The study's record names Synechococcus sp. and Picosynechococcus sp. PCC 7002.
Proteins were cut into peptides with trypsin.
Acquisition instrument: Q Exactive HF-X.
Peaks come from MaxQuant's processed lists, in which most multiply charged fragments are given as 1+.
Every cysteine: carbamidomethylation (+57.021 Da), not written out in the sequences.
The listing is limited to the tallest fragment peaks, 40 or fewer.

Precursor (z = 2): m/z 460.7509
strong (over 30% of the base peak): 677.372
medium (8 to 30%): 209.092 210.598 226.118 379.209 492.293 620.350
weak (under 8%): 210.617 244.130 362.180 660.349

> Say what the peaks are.
379.209	y3 +GFR
492.293	y4 +L
620.350	y5 +Q
677.372	y6 +G
244.130	b2 +DK
362.180	y3-NH3
660.349	y6-NH3
226.118	b2-H2O

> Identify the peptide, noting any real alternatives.
DKGQLGFR 99%

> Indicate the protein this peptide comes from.
Photosystem I P700 chlorophyll a apoprotein A1 (psaA, P17154, Picosynechococcus sp.), residues 552 to 559.

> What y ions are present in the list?
y3, y4, y5 and y6.